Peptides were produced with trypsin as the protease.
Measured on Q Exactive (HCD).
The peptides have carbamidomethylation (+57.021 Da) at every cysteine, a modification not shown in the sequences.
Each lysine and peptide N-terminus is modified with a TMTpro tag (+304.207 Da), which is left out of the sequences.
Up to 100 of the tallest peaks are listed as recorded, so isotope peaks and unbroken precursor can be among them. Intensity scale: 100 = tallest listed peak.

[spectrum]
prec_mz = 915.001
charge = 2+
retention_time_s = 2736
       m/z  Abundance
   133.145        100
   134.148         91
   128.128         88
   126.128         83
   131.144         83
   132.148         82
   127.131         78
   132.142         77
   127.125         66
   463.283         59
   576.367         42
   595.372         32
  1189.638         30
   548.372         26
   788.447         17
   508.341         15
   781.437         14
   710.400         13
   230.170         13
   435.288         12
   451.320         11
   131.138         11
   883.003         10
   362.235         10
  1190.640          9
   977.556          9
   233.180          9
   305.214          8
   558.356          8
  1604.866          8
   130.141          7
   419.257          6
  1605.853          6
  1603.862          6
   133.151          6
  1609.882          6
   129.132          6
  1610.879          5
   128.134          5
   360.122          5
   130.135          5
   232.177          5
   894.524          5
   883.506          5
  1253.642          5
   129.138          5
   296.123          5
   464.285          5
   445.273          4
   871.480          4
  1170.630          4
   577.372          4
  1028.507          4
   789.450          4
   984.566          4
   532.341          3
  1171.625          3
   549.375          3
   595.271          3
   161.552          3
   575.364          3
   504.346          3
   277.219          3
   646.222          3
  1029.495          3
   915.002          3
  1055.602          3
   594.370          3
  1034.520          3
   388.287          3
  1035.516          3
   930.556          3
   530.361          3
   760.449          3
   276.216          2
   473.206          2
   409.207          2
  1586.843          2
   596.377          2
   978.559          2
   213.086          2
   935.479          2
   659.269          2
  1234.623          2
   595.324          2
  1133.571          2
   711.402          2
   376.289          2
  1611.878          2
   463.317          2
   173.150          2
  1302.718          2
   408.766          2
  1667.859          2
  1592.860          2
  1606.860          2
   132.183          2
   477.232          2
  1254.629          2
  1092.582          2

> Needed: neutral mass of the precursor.
Computed: 1827.987 Da. Method: (m/z − 1.00728) × 2.

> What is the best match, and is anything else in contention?
- GTIPDM[Oxidation]IADSGK - 0.99

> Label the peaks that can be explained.
y1 451.320
y2 508.341
y3 595.372
y4 710.400
y5 781.437
y6 894.524
y9 1253.642
b1 362.235
b2 463.283
b3 576.367
b5 788.447
b6 935.479
b9 1234.623
y7-CH4SO 977.556
y8-CH4SO 1092.582
y9-CH4SO 1189.638
y10-CH4SO 1302.718
b2-H2O 445.273
b3-H2O 558.356
b6-CH4SO 871.480
b7-CH4SO 984.566
b8-CH4SO 1055.602
b9-CH4SO 1170.630
a2 435.288
a3 548.372
a5 760.449
precursor-CH4SO++ 883.003
precursor++ 915.002
internal PD 213.086
internal PDM[Oxidation] 360.122
internal IPDM[Oxidation] 473.206
internal PDM[Oxidation]IAD 659.269
whole tag 305.214
reporter 126.128
reporter 127.125
reporter 127.131
reporter 128.128
reporter 128.134
reporter 129.132
reporter 129.138
reporter 130.135
reporter 130.141
reporter 131.138
reporter 131.144
reporter 132.142
reporter 132.148
reporter 133.145
reporter 133.151
reporter 134.148
b2 M+1 464.285
a3 M+1 549.375
b3 M+1 577.372
y3 M+1 596.377
y4 M+1 711.402
b5 M+1 789.450
precursor-CH4SO++ M+1 883.506
y7-CH4SO M+1 978.559
b9-CH4SO M+1 1171.625
y9-CH4SO M+1 1190.640

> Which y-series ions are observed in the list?
y1, y2, y3, y4, y5, y6 and y9.

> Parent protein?
NEDD8-activating enzyme E1 regulatory subunit (NAE1, Q13564), residues 327 to 338.

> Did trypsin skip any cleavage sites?
None present.

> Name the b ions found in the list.
b1, b2, b3, b5, b6 and b9.